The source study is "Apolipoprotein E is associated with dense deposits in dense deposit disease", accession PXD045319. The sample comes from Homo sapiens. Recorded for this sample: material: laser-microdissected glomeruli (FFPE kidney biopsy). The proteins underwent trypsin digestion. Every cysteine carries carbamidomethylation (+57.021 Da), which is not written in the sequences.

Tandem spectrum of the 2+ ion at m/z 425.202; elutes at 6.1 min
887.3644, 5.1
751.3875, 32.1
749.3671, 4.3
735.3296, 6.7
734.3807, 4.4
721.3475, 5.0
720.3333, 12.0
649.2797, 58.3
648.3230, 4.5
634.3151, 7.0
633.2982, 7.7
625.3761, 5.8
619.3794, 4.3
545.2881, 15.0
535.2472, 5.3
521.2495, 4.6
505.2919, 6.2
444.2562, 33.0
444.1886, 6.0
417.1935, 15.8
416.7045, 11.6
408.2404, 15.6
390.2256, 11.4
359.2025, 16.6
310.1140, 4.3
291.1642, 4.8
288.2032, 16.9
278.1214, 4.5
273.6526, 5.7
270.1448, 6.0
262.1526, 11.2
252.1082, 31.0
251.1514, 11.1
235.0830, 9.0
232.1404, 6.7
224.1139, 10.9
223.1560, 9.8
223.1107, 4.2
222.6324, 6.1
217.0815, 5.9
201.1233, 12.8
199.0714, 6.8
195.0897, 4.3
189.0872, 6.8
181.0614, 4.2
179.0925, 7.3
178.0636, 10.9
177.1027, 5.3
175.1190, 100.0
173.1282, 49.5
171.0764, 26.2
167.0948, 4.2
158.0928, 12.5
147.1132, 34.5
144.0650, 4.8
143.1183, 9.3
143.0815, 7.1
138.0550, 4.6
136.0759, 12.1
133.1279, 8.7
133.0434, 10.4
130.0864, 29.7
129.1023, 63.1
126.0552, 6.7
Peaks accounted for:
y1-NH3 158.0928
a2 173.1282
y1 175.1190
b2 201.1233
b3-H2O 270.1448
b4 417.1935
y5 649.2797
Ranked matches:
1) TVSEEER, uncertain, 45%